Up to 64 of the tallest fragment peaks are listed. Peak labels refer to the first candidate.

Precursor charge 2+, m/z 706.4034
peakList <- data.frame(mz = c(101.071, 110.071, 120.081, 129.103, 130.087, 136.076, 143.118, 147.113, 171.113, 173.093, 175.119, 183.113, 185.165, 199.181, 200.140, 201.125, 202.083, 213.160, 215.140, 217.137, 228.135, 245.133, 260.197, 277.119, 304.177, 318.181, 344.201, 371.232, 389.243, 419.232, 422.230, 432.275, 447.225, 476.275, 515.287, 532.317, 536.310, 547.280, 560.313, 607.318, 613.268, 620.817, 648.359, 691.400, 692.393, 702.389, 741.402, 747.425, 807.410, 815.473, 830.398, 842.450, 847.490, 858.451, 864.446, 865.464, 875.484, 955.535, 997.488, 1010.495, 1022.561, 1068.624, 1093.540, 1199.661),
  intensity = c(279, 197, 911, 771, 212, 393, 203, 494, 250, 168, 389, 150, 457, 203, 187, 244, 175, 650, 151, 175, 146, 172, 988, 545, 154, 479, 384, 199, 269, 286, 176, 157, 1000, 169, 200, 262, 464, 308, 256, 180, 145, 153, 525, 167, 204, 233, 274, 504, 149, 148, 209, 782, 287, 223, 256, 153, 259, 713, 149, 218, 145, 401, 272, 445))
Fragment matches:
175.12	y1
741.40	y6
842.45	y7
955.54	y8
1068.62	y9
1199.66	y10
213.16	b2
344.20	b3
185.17	a2
110.07	immonium H
Possible identities:
- LVMLLTNTHTIR (90%)
PTMs: none; Chemical formula: C62H110N18O17S; Calculated mass: 1410.8017 Da; Precursor error: -6.7 ppm; Share of listed intensity explained: 23%; Cleavages seen: 6 of 11; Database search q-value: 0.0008; Protein: Lysine--tRNA ligase (lysS, Q9KU60); Protein positions: 487-498; Species: Vibrio cholerae; Observed mass: 1410.792 Da

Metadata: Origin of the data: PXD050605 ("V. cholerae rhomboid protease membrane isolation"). Species of origin: Vibrio cholerae O1 biovar El Tor str. N16961. Recorded for this sample: strain: N16961; material: membrane fraction; fraction: gel band 10. The proteins underwent trypsin digestion. The mass spectrometer was Orbitrap Fusion Lumos.